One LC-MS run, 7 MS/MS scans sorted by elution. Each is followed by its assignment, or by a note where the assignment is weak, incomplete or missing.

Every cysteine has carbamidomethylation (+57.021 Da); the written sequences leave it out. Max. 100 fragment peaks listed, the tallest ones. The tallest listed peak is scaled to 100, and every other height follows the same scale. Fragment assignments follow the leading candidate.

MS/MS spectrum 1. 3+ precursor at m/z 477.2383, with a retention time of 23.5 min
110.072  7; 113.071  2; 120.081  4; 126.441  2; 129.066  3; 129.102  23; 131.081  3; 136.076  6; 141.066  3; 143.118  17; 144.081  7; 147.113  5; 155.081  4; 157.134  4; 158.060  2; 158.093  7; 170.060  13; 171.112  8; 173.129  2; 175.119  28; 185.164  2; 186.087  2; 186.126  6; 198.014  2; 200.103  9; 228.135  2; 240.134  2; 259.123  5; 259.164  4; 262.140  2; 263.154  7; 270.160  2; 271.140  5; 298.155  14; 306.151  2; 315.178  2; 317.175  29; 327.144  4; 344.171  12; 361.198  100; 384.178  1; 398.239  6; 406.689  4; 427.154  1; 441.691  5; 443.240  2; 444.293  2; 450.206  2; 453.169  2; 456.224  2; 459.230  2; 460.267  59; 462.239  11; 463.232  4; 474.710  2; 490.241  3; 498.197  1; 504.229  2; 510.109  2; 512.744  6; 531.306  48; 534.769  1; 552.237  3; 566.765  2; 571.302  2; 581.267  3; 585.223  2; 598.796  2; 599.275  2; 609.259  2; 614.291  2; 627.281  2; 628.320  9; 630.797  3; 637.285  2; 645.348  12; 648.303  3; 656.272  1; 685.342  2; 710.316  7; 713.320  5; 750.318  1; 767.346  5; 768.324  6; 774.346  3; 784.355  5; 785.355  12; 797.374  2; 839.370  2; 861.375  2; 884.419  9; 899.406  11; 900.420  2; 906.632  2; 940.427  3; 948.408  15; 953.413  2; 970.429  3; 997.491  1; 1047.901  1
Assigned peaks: no assignments
Candidate peptides: no peptide assigned
Observed mass: 1428.693 Da
Some peaks fit a peptide that may have been co-isolated: VAGAAISSHM[Oxidation]DIDK/3 at m/z 477.57, with 147.11 = y1; 171.11 = b2; 228.14 = b3; 262.14 = y2; 637.29 = y5; 774.35 = y6; 861.38 = y7; 948.41 = y8

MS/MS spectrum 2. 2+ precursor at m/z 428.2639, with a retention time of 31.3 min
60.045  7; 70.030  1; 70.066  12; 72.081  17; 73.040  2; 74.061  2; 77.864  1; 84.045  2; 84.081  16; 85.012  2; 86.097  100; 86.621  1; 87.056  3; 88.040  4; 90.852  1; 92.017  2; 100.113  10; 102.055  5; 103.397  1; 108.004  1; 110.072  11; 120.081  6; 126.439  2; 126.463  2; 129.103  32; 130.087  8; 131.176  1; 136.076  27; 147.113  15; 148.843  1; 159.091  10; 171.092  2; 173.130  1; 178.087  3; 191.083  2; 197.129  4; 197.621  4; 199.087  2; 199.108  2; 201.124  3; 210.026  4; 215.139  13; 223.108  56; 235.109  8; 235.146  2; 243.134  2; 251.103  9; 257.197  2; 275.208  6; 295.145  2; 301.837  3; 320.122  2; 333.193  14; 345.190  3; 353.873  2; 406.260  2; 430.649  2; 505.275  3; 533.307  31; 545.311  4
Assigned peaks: no assignments
Candidate peptides: no confident match
Observed mass: 854.513 Da

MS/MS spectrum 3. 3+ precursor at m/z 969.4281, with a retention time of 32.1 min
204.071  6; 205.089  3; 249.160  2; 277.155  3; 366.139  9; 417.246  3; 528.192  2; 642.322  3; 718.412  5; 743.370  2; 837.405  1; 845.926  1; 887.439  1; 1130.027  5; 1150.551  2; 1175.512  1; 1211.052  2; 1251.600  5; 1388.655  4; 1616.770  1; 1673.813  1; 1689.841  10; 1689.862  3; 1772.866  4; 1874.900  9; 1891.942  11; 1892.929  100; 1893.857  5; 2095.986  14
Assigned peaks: no assignments
Candidate peptides: unknown
Observed mass: 2905.262 Da

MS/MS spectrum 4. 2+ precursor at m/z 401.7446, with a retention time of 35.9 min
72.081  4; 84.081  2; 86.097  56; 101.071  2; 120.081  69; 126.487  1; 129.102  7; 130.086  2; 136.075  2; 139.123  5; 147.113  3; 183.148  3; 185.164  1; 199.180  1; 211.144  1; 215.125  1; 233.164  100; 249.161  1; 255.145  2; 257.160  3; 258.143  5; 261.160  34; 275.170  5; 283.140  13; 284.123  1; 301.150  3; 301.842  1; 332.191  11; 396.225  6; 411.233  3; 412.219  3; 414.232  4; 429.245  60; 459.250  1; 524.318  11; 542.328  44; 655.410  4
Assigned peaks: 147.11 = y1 +K; 301.15 = b3 +KDG; 429.25 = b4 +K; 215.13 = b4²⁺; 542.33 = b5 +L; 129.10 = y1-H2O; 130.09 = y1-NH3; 283.14 = b3-H2O; 284.12 = b3-NH3; 411.23 = b4-H2O; 412.22 = b4-NH3; 524.32 = b5-H2O; 414.23 = internal DGKL; 84.08 = imm K-NH3; 86.10 = imm L/I
Candidate peptides:
  KDGKLNK, probability 25%
  none of these, probability 75%
Observed mass: 801.475 Da

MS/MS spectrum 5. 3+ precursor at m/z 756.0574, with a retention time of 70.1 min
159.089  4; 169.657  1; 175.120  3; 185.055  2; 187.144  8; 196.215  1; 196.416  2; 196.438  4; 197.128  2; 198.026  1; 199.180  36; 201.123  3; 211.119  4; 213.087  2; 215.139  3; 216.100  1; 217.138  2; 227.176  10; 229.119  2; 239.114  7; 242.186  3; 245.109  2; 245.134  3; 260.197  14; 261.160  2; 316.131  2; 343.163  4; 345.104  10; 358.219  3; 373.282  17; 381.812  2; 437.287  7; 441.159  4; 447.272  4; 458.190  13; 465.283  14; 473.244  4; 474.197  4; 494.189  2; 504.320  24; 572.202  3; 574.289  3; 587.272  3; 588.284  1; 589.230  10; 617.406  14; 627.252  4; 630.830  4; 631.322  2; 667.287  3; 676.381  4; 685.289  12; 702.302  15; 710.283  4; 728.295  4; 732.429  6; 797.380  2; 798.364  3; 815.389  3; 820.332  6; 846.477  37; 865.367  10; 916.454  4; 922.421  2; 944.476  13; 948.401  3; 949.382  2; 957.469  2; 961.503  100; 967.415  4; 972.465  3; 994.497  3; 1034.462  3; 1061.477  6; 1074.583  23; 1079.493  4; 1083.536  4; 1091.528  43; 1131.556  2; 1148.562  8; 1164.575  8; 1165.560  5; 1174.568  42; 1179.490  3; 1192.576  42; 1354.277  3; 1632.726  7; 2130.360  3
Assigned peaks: no assignments
Candidate peptides: unassigned
Observed mass: 2265.150 Da

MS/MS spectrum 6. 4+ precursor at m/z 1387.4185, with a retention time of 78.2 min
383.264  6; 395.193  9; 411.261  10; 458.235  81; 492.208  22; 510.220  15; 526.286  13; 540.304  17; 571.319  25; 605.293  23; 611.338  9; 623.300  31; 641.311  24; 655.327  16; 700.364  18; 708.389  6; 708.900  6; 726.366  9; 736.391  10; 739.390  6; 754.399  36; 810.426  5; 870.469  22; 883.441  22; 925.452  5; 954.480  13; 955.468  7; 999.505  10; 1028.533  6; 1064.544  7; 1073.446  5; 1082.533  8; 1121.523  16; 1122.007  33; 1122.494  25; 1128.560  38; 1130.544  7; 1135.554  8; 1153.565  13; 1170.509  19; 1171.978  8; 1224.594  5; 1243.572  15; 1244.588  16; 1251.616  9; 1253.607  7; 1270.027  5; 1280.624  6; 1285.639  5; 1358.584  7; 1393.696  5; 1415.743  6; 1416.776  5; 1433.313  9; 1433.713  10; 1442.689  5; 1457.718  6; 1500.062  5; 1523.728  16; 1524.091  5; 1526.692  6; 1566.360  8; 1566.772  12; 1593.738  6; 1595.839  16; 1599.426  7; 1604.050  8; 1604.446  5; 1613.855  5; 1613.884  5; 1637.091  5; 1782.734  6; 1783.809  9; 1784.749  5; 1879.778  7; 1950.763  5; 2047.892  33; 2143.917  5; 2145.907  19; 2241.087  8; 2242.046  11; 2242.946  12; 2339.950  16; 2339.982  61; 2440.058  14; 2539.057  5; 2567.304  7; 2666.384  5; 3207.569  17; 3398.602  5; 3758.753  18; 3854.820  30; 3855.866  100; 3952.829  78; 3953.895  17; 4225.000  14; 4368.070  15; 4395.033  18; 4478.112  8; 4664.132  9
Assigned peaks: no assignments
Candidate peptides: no confident match
Observed mass: 5545.645 Da

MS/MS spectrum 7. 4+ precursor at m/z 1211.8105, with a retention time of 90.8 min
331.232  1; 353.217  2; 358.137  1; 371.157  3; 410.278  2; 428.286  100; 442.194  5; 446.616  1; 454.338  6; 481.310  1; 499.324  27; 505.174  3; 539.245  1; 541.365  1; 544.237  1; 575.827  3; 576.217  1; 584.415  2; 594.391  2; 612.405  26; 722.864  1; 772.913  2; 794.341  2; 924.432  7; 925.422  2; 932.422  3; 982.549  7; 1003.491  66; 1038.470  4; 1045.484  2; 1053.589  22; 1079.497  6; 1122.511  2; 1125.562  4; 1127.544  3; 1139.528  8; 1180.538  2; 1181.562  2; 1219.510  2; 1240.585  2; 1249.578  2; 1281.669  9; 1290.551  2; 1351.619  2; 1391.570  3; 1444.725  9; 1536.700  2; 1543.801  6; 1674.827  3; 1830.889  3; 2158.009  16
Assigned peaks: no assignments
Candidate peptides: no peptide assigned
Observed mass: 4843.213 Da

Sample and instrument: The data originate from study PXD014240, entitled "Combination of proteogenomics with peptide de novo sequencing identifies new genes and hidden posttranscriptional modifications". Sample: Sordaria macrospora. Sample details: strain: R19027 (wild type); genotype: wild type; genome: PRJNA391581; material: mycelium; time: 7 days; medium: BMM liquid medium; method: trypsin digestion, pH 8. Digestion protease: trypsin.